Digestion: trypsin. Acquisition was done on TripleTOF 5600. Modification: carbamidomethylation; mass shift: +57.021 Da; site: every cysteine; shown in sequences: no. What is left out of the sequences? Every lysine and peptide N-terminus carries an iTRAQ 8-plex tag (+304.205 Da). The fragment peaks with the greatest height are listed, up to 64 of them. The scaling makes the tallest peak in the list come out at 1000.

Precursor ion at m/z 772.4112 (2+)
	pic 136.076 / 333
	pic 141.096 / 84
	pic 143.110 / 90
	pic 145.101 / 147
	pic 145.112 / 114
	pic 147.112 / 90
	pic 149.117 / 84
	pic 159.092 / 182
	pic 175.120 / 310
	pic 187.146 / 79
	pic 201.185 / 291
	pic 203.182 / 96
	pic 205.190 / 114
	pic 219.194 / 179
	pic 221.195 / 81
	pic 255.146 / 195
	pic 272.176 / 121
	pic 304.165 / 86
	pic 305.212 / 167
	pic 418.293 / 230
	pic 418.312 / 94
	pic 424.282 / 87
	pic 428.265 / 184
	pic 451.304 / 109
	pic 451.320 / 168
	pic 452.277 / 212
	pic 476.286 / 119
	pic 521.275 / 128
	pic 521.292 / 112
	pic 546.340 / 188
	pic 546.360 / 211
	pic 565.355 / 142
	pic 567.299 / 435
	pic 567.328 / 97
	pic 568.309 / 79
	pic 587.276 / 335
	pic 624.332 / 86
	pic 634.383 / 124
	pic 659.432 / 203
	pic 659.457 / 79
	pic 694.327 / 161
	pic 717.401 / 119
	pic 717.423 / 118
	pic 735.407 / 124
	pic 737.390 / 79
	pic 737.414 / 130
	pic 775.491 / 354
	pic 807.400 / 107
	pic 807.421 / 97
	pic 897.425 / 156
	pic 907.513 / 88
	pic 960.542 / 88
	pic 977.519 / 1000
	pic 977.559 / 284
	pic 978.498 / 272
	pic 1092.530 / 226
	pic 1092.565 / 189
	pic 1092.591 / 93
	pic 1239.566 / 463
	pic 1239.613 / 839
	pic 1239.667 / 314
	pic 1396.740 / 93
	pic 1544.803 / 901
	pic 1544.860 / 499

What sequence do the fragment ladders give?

Precursor m/z 772.4112, charge 2+, neutral mass 1542.808 Da.

y ladder, starting at 19.018 for water plus a proton, read from the C-terminus:
y1 175.120: +156.102 = R
y2 272.176: +97.056 = P
y ion 694.327: +422.151 = an open gap
y ion 807.421: +113.094 = L/I
y ion 977.519: +170.098 = tentatively A + V, or G + L/I, order unknown
y ion 1092.565: +115.046 = D
From the last y ion to the whole peptide (MH+): 451.25 = F with the terminal +304.21

b ions read from the N-terminal end; the starting point is a proton (1.007):
b1 452.277: +451.270 = F with the terminal +304.21
b2 567.299: +115.022 = D
b3 624.332: +57.033 = G
b4 737.414: +113.082 = L/I
b6 907.513: +170.099 = tentatively A + V, or G + L/I, order unknown

b 907.513 plus y 694.327 differs from the neutral mass plus two protons by 57.02 = G
b 907.513 plus y 272.176 differs from the neutral mass plus two protons by 365.13 = an open gap

From these steps alone: FDGLLG(365.13 Da)PR. L stands for leucine or isoleucine, which have the same mass.

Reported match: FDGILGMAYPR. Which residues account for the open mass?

365.13 Da is MAY, whose residues add up to 365.141.
The whole peptide comes to 1542.817 Da, against 1542.808 measured.

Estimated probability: 99%
Fragment ions:
977.519: y9
567.299: b2
136.076: immonium Y
175.120: y1
452.277: b1
255.146: y2-NH3
1092.565: y10
305.212: intact tag
694.327: y6
737.414: b4
272.176: y2
807.421: y7
907.513: b6
424.282: a1
624.332: b3